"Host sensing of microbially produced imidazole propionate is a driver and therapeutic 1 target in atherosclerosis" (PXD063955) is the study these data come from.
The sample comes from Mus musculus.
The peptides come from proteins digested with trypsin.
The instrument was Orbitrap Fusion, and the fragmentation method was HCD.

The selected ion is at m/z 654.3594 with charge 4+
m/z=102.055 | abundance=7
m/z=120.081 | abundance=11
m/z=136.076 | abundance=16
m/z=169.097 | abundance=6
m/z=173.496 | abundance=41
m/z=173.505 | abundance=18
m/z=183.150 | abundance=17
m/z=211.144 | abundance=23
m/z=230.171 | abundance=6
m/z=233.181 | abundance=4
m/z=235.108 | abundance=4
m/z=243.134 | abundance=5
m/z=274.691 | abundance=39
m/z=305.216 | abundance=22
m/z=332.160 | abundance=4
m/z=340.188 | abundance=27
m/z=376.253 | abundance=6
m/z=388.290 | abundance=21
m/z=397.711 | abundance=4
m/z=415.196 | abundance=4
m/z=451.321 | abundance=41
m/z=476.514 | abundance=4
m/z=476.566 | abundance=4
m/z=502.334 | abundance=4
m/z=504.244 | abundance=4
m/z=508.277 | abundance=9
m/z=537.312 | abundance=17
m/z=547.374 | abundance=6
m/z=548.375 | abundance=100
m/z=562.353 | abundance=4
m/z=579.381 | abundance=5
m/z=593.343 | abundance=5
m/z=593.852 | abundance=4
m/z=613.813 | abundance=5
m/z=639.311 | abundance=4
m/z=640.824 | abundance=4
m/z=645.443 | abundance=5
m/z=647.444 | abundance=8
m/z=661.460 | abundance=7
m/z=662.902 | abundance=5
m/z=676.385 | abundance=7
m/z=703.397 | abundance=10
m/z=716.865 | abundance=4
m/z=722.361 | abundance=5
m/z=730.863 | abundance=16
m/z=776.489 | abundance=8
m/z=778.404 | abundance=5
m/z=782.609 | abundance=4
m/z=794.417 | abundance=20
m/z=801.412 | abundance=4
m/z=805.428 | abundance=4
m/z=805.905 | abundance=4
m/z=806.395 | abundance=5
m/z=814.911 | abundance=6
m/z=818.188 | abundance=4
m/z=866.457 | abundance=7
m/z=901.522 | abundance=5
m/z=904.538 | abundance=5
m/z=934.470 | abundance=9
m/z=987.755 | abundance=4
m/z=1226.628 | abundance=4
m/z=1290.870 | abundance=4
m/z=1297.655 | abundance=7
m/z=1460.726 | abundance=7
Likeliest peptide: SNC(+57.02)K(+304.21)PSTFAYPAPLEVPK(+304.21), probability 0.99
Formula: C107[13C]14H190N24[15N]4O33S
Monoisotopic mass: 2613.4122 Da
Bond coverage: 9 of 17
Source protein: 26S proteasome non-ATPase regulatory subunit 1 (Psmd1, Q3TXS7)
Protein positions: 804-821
Taxon: Mus musculus
Neutral mass: 2613.408 Da
Matched peaks: y1 (451.32), y2 (548.38), y2^2 (274.69), y3 (647.44), y4 (776.49), b4 (794.42), b4^2 (397.71), b8 (1226.63), b8^2 (613.81), b9 (1297.66), b10 (1460.73), b10^2 (730.86), b12^2 (814.91), b9-NH3^2 (640.82), b12-H2O^2 (805.91), b12-NH3^2 (806.40), internal-PA (169.10), internal-PL-CO (183.15), internal-PL (211.14), internal-AY (235.11), internal-LE (243.13), internal-AYP (332.16), internal-PLE (340.19), internal-PSTFA (504.24), internal-PAPLE (508.28), internal-C(+57.02)K(+304.21) (593.34), imm E (102.06), imm F (120.08), imm Y (136.08), whole tag (305.22)